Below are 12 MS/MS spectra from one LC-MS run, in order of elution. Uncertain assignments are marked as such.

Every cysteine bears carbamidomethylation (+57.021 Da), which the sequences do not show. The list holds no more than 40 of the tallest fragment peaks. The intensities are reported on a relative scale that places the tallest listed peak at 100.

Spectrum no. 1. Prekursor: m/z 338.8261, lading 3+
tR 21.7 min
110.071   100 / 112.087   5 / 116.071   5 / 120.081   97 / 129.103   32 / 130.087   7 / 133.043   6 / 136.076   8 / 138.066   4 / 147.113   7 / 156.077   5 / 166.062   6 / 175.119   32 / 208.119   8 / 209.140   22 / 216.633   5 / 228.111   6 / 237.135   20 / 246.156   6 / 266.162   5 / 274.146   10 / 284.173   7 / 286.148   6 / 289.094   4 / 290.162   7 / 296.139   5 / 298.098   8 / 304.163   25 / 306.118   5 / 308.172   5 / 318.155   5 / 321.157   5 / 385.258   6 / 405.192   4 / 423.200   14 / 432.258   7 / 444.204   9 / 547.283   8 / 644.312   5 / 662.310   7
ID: HVADFCHK isolated at M+1
Posterior probability: 99%
Molecular formula: C44H64N14O12S
Intensity explained: 66%
Ions assigned:
110.071   100 [Imm-H] / 112.087   5 [unknown] / 116.071   5 [unknown] / 120.081   97 [Imm-F] / 129.103   32 [y1-H2O] / 130.087   7 [y1-NH3] / 133.043   6 [Imm-C(cam)] / 136.076   8 [unknown] / 138.066   4 [unknown] / 147.113   7 [y1] / 156.077   5 [unknown] / 166.062   6 [unknown] / 175.119   32 [unknown] / 208.119   8 [unknown] / 209.140   22 [a2] / 216.633   5 [unknown] / 228.111   6 [unknown] / 237.135   20 [b2] / 246.156   6 [unknown] / 266.162   5 [y2-H2O] / 274.146   10 [unknown] / 284.173   7 [y2] / 286.148   6 [unknown] / 289.094   4 [unknown] / 290.162   7 [b3-H2O] / 296.139   5 [y4^2] / 298.098   8 [int CH] / 304.163   25 [unknown] / 306.118   5 [unknown] / 308.172   5 [b3] / 318.155   5 [unknown] / 321.157   5 [unknown] / 385.258   6 [unknown] / 405.192   4 [b4-H2O] / 423.200   14 [b4] / 432.258   7 [unknown] / 444.204   9 [y3] / 547.283   8 [unknown] / 644.312   5 [unknown] / 662.310   7 [unknown]

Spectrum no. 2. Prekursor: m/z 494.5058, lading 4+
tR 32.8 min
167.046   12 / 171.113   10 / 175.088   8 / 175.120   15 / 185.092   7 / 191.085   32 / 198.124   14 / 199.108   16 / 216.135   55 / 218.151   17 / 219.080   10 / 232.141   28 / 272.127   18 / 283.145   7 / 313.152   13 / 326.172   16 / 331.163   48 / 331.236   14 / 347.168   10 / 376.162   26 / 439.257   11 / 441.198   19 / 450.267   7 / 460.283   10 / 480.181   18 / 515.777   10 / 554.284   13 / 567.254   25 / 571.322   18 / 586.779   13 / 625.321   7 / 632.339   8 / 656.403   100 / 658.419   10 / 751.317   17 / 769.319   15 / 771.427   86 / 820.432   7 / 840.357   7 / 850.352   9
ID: QTPPHNPATPPHQPTTPR isolated at M+1
Posterior probability: 35%
Ions assigned:
167.046   12 [unknown] / 171.113   10 [unknown] / 175.088   8 [unknown] / 175.120   15 [y1] / 185.092   7 [unknown] / 191.085   32 [unknown] / 198.124   14 [unknown] / 199.108   16 [unknown] / 216.135   55 [unknown] / 218.151   17 [unknown] / 219.080   10 [unknown] / 232.141   28 [unknown] / 272.127   18 [unknown] / 283.145   7 [unknown] / 313.152   13 [unknown] / 326.172   16 [unknown] / 331.163   48 [unknown] / 331.236   14 [unknown] / 347.168   10 [unknown] / 376.162   26 [unknown] / 439.257   11 [unknown] / 441.198   19 [unknown] / 450.267   7 [unknown] / 460.283   10 [unknown] / 480.181   18 [unknown] / 515.777   10 [y9^2] / 554.284   13 [y5-NH3] / 567.254   25 [unknown] / 571.322   18 [y5] / 586.779   13 [unknown] / 625.321   7 [unknown] / 632.339   8 [unknown] / 656.403   100 [unknown] / 658.419   10 [unknown] / 751.317   17 [unknown] / 769.319   15 [unknown] / 771.427   86 [unknown] / 820.432   7 [unknown] / 840.357   7 [unknown] / 850.352   9 [unknown]

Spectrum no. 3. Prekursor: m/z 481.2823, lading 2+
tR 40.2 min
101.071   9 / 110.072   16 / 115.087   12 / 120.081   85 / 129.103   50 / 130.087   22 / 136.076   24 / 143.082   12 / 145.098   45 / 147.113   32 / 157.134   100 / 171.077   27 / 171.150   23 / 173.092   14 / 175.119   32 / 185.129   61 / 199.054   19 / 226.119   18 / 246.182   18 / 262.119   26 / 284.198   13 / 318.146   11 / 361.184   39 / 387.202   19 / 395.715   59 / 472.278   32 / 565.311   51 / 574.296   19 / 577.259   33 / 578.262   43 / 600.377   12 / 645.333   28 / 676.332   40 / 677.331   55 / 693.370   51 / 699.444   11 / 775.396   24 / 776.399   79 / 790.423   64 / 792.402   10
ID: FNVKPEVK isolated at M+1
Posterior probability: 98%
Molecular formula: C45H73N11O12
Intensity explained: 24%
Protein's organism: Bombyx mori
Ions assigned:
101.071   9 [unknown] / 110.072   16 [unknown] / 115.087   12 [unknown] / 120.081   85 [Imm-F] / 129.103   50 [y1-H2O] / 130.087   22 [y1-NH3] / 136.076   24 [unknown] / 143.082   12 [unknown] / 145.098   45 [unknown] / 147.113   32 [y1] / 157.134   100 [unknown] / 171.077   27 [unknown] / 171.150   23 [unknown] / 173.092   14 [unknown] / 175.119   32 [unknown] / 185.129   61 [unknown] / 199.054   19 [unknown] / 226.119   18 [unknown] / 246.182   18 [y2] / 262.119   26 [b2] / 284.198   13 [unknown] / 318.146   11 [unknown] / 361.184   39 [b3] / 387.202   19 [unknown] / 395.715   59 [unknown] / 472.278   32 [y4] / 565.311   51 [unknown] / 574.296   19 [unknown] / 577.259   33 [unknown] / 578.262   43 [unknown] / 600.377   12 [y5] / 645.333   28 [unknown] / 676.332   40 [unknown] / 677.331   55 [unknown] / 693.370   51 [unknown] / 699.444   11 [y6] / 775.396   24 [unknown] / 776.399   79 [unknown] / 790.423   64 [unknown] / 792.402   10 [unknown]

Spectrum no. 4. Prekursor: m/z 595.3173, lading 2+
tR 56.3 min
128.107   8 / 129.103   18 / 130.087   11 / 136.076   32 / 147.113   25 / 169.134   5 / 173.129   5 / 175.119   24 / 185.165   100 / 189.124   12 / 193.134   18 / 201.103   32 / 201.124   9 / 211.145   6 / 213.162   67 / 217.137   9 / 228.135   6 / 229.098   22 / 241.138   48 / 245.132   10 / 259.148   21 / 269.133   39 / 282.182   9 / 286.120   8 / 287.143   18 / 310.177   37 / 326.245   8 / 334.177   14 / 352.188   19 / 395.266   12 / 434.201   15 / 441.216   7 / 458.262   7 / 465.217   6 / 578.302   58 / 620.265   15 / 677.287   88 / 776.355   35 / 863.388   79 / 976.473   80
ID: VILSVGGEGSDR isolated at M+1
Posterior probability: 99%
Molecular formula: C49H85N15O19
Intensity explained: 52%
Protein's organism: Bombyx mori
Ions assigned:
128.107   8 [unknown] / 129.103   18 [unknown] / 130.087   11 [unknown] / 136.076   32 [unknown] / 147.113   25 [unknown] / 169.134   5 [unknown] / 173.129   5 [int LS-CO] / 175.119   24 [y1] / 185.165   100 [a2] / 189.124   12 [unknown] / 193.134   18 [unknown] / 201.103   32 [unknown] / 201.124   9 [int LS] / 211.145   6 [unknown] / 213.162   67 [b2] / 217.137   9 [unknown] / 228.135   6 [unknown] / 229.098   22 [unknown] / 241.138   48 [unknown] / 245.132   10 [unknown] / 259.148   21 [unknown] / 269.133   39 [unknown] / 282.182   9 [unknown] / 286.120   8 [unknown] / 287.143   18 [unknown] / 310.177   37 [unknown] / 326.245   8 [b3] / 334.177   14 [unknown] / 352.188   19 [unknown] / 395.266   12 [b4-H2O] / 434.201   15 [y4] / 441.216   7 [unknown] / 458.262   7 [unknown] / 465.217   6 [unknown] / 578.302   58 [unknown] / 620.265   15 [y6] / 677.287   88 [y7] / 776.355   35 [y8] / 863.388   79 [y9] / 976.473   80 [y10]

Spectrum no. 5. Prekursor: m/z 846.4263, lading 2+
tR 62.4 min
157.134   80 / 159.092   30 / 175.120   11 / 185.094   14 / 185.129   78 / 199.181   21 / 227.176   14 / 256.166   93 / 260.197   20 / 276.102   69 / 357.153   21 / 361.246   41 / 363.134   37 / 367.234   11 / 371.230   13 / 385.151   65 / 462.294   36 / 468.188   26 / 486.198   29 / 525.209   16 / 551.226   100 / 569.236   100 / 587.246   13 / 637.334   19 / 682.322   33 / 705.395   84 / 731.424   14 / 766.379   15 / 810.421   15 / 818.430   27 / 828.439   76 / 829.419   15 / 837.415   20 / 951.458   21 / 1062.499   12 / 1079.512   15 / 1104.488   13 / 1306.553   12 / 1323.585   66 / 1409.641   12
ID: AIAINEQNAENYNVK isolated at M+1
Posterior probability: 50%
Other possibilities: AIAIN[Deamidated]EQNAENYNVK 45%
Protein's organism: Bombyx mori
Ions assigned for the first candidate:
157.134   80 [a2] / 159.092   30 [unknown] / 175.120   11 [unknown] / 185.094   14 [unknown] / 185.129   78 [b2] / 199.181   21 [unknown] / 227.176   14 [unknown] / 256.166   93 [b3] / 260.197   20 [unknown] / 276.102   69 [unknown] / 357.153   21 [unknown] / 361.246   41 [unknown] / 363.134   37 [unknown] / 367.234   11 [unknown] / 371.230   13 [unknown] / 385.151   65 [unknown] / 462.294   36 [unknown] / 468.188   26 [unknown] / 486.198   29 [int NEQN] / 525.209   16 [unknown] / 551.226   100 [unknown] / 569.236   100 [unknown] / 587.246   13 [unknown] / 637.334   19 [y5] / 682.322   33 [unknown] / 705.395   84 [unknown] / 731.424   14 [unknown] / 766.379   15 [y6] / 810.421   15 [y14^2] / 818.430   27 [unknown] / 828.439   76 [unknown] / 829.419   15 [unknown] / 837.415   20 [y7] / 951.458   21 [y8] / 1062.499   12 [y9-NH3] / 1079.512   15 [y9] / 1104.488   13 [unknown] / 1306.553   12 [unknown] / 1323.585   66 [unknown] / 1409.641   12 [unknown]

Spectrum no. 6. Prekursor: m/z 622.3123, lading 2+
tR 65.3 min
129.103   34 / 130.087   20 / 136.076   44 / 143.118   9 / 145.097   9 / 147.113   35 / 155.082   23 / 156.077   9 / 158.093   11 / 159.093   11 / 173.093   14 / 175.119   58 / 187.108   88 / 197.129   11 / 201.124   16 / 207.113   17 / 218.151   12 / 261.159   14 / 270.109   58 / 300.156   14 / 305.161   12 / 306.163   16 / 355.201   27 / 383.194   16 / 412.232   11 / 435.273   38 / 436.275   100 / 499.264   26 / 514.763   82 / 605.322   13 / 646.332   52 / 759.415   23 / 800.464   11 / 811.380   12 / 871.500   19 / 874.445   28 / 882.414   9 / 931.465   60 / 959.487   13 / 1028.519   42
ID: DVPGDIFSGHAK isolated at M+1
Posterior probability: 99%
Molecular formula: C55H83N15O18
Intensity explained: 58%
Protein's organism: Bombyx mori
Ions assigned:
129.103   34 [y1-H2O] / 130.087   20 [y1-NH3] / 136.076   44 [unknown] / 143.118   9 [unknown] / 145.097   9 [unknown] / 147.113   35 [y1] / 155.082   23 [int PG] / 156.077   9 [unknown] / 158.093   11 [unknown] / 159.093   11 [unknown] / 173.093   14 [unknown] / 175.119   58 [unknown] / 187.108   88 [a2] / 197.129   11 [int VP] / 201.124   16 [y2-NH3] / 207.113   17 [unknown] / 218.151   12 [y2] / 261.159   14 [int IF] / 270.109   58 [int PGD] / 300.156   14 [unknown] / 305.161   12 [unknown] / 306.163   16 [unknown] / 355.201   27 [unknown] / 383.194   16 [int PGDI] / 412.232   11 [y4] / 435.273   38 [unknown] / 436.275   100 [unknown] / 499.264   26 [y5] / 514.763   82 [y10^2] / 605.322   13 [unknown] / 646.332   52 [y6] / 759.415   23 [y7] / 800.464   11 [unknown] / 811.380   12 [unknown] / 871.500   19 [unknown] / 874.445   28 [y8] / 882.414   9 [unknown] / 931.465   60 [y9] / 959.487   13 [unknown] / 1028.519   42 [y10]

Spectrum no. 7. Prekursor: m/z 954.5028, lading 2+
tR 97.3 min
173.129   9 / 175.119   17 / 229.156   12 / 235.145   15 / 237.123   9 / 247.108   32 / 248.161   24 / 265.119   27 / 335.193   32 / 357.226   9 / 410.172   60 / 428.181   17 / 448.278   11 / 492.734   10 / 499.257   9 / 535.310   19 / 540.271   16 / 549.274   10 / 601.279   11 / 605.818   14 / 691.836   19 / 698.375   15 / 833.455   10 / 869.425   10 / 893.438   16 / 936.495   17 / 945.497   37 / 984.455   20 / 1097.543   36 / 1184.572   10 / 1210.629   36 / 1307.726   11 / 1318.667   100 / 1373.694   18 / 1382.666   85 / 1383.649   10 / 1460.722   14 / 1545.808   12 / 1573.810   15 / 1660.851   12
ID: [Acetyl]-AEAMRPAQSILYSLSTK
Posterior probability: 70%
Ions assigned:
173.129   9 [unknown] / 175.119   17 [unknown] / 229.156   12 [unknown] / 235.145   15 [unknown] / 237.123   9 [unknown] / 247.108   32 [unknown] / 248.161   24 [y2] / 265.119   27 [unknown] / 335.193   32 [y3] / 357.226   9 [unknown] / 410.172   60 [unknown] / 428.181   17 [unknown] / 448.278   11 [y4] / 492.734   10 [b9^2] / 499.257   9 [unknown] / 535.310   19 [y5] / 540.271   16 [b10-H2O^2] / 549.274   10 [b10^2] / 601.279   11 [b5] / 605.818   14 [b11^2] / 691.836   19 [unknown] / 698.375   15 [y6] / 833.455   10 [y15^2] / 869.425   10 [unknown] / 893.438   16 [unknown] / 936.495   17 [unknown] / 945.497   37 [parent-H2O^2] / 984.455   20 [b9] / 1097.543   36 [b10] / 1184.572   10 [unknown] / 1210.629   36 [b11] / 1307.726   11 [y12] / 1318.667   100 [unknown] / 1373.694   18 [b12] / 1382.666   85 [unknown] / 1383.649   10 [unknown] / 1460.722   14 [b13] / 1545.808   12 [a14] / 1573.810   15 [b14] / 1660.851   12 [b15]

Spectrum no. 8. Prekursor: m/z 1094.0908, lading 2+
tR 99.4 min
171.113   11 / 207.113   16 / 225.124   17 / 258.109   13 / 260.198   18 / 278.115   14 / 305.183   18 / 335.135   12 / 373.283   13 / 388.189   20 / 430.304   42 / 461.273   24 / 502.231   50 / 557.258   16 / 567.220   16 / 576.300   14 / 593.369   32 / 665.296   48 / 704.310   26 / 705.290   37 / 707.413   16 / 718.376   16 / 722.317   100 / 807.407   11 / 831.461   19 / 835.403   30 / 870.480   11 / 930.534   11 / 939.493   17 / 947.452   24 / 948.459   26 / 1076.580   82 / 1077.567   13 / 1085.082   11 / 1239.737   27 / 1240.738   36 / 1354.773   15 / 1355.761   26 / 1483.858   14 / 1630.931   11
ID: AVEQEFKDPVLVLAADGVGTK isolated at M+1
Posterior probability: 99%
Molecular formula: C98H160N24O32
Intensity explained: 29%
Protein's organism: Bombyx mori
Ions assigned:
171.113   11 [b2] / 207.113   16 [unknown] / 225.124   17 [unknown] / 258.109   13 [int AAD] / 260.198   18 [unknown] / 278.115   14 [unknown] / 305.183   18 [y3] / 335.135   12 [unknown] / 373.283   13 [unknown] / 388.189   20 [unknown] / 430.304   42 [unknown] / 461.273   24 [y5] / 502.231   50 [unknown] / 557.258   16 [b5] / 567.220   16 [unknown] / 576.300   14 [y6] / 593.369   32 [unknown] / 665.296   48 [unknown] / 704.310   26 [unknown] / 705.290   37 [unknown] / 707.413   16 [unknown] / 718.376   16 [y8] / 722.317   100 [unknown] / 807.407   11 [unknown] / 831.461   19 [y9] / 835.403   30 [unknown] / 870.480   11 [unknown] / 930.534   11 [y10] / 939.493   17 [unknown] / 947.452   24 [b8] / 948.459   26 [b8 iso1] / 1076.580   82 [unknown] / 1077.567   13 [unknown] / 1085.082   11 [parent-NH3^2] / 1239.737   27 [y13] / 1240.738   36 [y13 iso1] / 1354.773   15 [y14] / 1355.761   26 [unknown] / 1483.858   14 [unknown] / 1630.931   11 [unknown]

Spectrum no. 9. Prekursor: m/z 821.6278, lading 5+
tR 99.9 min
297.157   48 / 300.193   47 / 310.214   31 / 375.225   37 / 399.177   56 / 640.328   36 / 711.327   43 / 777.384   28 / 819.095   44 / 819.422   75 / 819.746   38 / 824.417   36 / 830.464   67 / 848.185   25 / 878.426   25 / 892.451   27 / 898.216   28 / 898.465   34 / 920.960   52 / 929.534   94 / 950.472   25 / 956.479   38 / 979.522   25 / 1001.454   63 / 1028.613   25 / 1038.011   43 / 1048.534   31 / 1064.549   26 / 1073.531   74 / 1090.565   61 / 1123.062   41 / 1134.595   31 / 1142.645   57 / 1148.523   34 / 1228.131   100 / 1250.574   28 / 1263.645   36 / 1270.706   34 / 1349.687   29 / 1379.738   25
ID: TVVSQSLTQSHPAQIAPLVAYAGHGLGYAHGLTHGLAHGW isolated at M+1
Posterior probability: 85%
Molecular formula: C186H280N54O52
Intensity explained: 49%
Protein's organism: Bombyx mori
Ions assigned:
297.157   48 [int PAQ] / 300.193   47 [b3] / 310.214   31 [int PLV] / 375.225   37 [unknown] / 399.177   56 [y3] / 640.328   36 [y6] / 711.327   43 [unknown] / 777.384   28 [y7] / 819.095   44 [y24^3] / 819.422   75 [y24^3 iso1] / 819.746   38 [unknown] / 824.417   36 [unknown] / 830.464   67 [unknown] / 848.185   25 [unknown] / 878.426   25 [y8] / 892.451   27 [y17^2] / 898.216   28 [unknown] / 898.465   34 [unknown] / 920.960   52 [y18^2] / 929.534   94 [unknown] / 950.472   25 [unknown] / 956.479   38 [y19^2] / 979.522   25 [unknown] / 1001.454   63 [unknown] / 1028.613   25 [unknown] / 1038.011   43 [y20^2] / 1048.534   31 [y10] / 1064.549   26 [unknown] / 1073.531   74 [y21^2] / 1090.565   61 [unknown] / 1123.062   41 [y22^2] / 1134.595   31 [unknown] / 1142.645   57 [unknown] / 1148.523   34 [unknown] / 1228.131   100 [y24^2] / 1250.574   28 [unknown] / 1263.645   36 [y25^2] / 1270.706   34 [unknown] / 1349.687   29 [unknown] / 1379.738   25 [unknown]

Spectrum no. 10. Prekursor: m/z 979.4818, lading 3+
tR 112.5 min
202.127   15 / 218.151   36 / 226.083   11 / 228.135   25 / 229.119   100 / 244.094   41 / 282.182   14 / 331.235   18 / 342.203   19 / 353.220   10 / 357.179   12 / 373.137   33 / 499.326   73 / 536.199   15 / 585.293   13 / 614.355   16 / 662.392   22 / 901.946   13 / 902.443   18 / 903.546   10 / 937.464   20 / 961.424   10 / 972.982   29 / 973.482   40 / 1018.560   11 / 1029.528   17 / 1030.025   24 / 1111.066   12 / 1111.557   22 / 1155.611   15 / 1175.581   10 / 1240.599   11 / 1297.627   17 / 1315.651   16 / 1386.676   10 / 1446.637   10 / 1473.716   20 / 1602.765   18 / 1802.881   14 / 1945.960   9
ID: DLINEEYLAASIESACHDIQYPAIAK isolated at M+2
Posterior probability: 99%
Molecular formula: C129H200N32O44S
Intensity explained: 85%
Ions assigned:
202.127   15 [unknown] / 218.151   36 [y2] / 226.083   11 [int NE-H2O] / 228.135   25 [int IN] / 229.119   100 [b2] / 244.094   41 [int NE] / 282.182   14 [int PAI] / 331.235   18 [y3] / 342.203   19 [b3] / 353.220   10 [int PAIA] / 357.179   12 [int INE] / 373.137   33 [int NEE] / 499.326   73 [y5] / 536.199   15 [int NEEY] / 585.293   13 [b5] / 614.355   16 [unknown] / 662.392   22 [y6] / 901.946   13 [y16^2] / 902.443   18 [y16^2 iso1] / 903.546   10 [unknown] / 937.464   20 [y17^2] / 961.424   10 [unknown] / 972.982   29 [y18^2] / 973.482   40 [y18^2 iso1] / 1018.560   11 [y9] / 1029.528   17 [y19^2] / 1030.025   24 [y19^2 iso1] / 1111.066   12 [y20^2] / 1111.557   22 [unknown] / 1155.611   15 [y10] / 1175.581   10 [y21^2] / 1240.599   11 [unknown] / 1297.627   17 [unknown] / 1315.651   16 [y11] / 1386.676   10 [unknown] / 1446.637   10 [unknown] / 1473.716   20 [y13] / 1602.765   18 [y14] / 1802.881   14 [y16] / 1945.960   9 [unknown]

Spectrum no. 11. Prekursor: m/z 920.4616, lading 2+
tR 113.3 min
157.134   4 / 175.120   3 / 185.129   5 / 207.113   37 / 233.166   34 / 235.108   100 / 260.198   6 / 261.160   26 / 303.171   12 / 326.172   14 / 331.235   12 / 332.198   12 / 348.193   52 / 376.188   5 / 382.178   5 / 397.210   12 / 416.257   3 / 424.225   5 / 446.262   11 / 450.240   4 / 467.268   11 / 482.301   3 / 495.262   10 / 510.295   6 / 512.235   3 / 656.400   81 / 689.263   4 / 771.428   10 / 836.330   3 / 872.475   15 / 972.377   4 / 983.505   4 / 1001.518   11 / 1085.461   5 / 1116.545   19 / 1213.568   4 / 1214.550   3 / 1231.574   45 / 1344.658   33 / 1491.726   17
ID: YALFLDDETDPLDALK isolated at M+1
Posterior probability: 99%
Molecular formula: C84H127N17O29
Intensity explained: 92%
Protein's organism: Bombyx mori
Ions assigned:
157.134   4 [int AL-CO] / 175.120   3 [unknown] / 185.129   5 [int AL] / 207.113   37 [a2] / 233.166   34 [int LF-CO] / 235.108   100 [b2] / 260.198   6 [y2] / 261.160   26 [int LF] / 303.171   12 [unknown] / 326.172   14 [int DPL] / 331.235   12 [y3] / 332.198   12 [int ALF] / 348.193   52 [b3] / 376.188   5 [int FLD] / 382.178   5 [unknown] / 397.210   12 [int PLDA] / 416.257   3 [unknown] / 424.225   5 [unknown] / 446.262   11 [y4] / 450.240   4 [unknown] / 467.268   11 [a4] / 482.301   3 [unknown] / 495.262   10 [b4] / 510.295   6 [int PLDAL] / 512.235   3 [unknown] / 656.400   81 [y6] / 689.263   4 [unknown] / 771.428   10 [y7] / 836.330   3 [unknown] / 872.475   15 [y8] / 972.377   4 [unknown] / 983.505   4 [y9-H2O] / 1001.518   11 [y9] / 1085.461   5 [unknown] / 1116.545   19 [y10] / 1213.568   4 [y11-H2O] / 1214.550   3 [y11-NH3] / 1231.574   45 [y11] / 1344.658   33 [y12] / 1491.726   17 [y13]

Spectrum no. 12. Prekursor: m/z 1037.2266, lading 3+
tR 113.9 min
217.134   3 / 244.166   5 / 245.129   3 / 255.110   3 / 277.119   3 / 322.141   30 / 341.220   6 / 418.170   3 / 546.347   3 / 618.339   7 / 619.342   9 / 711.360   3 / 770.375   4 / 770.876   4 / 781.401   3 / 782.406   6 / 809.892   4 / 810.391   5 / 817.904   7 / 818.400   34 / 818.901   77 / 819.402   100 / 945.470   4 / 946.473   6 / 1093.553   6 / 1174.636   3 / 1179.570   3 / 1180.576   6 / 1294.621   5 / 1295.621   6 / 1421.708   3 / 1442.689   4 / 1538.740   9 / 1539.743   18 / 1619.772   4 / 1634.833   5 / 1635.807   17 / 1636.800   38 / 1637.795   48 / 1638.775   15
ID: RYILPTGYEVNDLVSTLSSDGVLTVTAPK isolated at M+1
Posterior probability: 60%
Ions assigned:
217.134   3 [b3^2] / 244.166   5 [y2] / 245.129   3 [unknown] / 255.110   3 [unknown] / 277.119   3 [unknown] / 322.141   30 [unknown] / 341.220   6 [unknown] / 418.170   3 [unknown] / 546.347   3 [b4] / 618.339   7 [unknown] / 619.342   9 [unknown] / 711.360   3 [b12^2] / 770.375   4 [unknown] / 770.876   4 [unknown] / 781.401   3 [unknown] / 782.406   6 [unknown] / 809.892   4 [unknown] / 810.391   5 [unknown] / 817.904   7 [unknown] / 818.400   34 [unknown] / 818.901   77 [unknown] / 819.402   100 [unknown] / 945.470   4 [unknown] / 946.473   6 [unknown] / 1093.553   6 [unknown] / 1174.636   3 [y12] / 1179.570   3 [unknown] / 1180.576   6 [unknown] / 1294.621   5 [unknown] / 1295.621   6 [unknown] / 1421.708   3 [b12] / 1442.689   4 [unknown] / 1538.740   9 [unknown] / 1539.743   18 [unknown] / 1619.772   4 [unknown] / 1634.833   5 [unknown] / 1635.807   17 [unknown] / 1636.800   38 [unknown] / 1637.795   48 [unknown] / 1638.775   15 [unknown]

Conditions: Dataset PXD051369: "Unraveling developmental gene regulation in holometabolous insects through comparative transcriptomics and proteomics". The sample analysed here came from Bombyx mori. Experimental condition: material: whole animal; time: pupa, day 3 post-pupation; stage: pupa. The digesting enzyme was trypsin. Fragmentation: HCD; instrument: Orbitrap Exploris 480.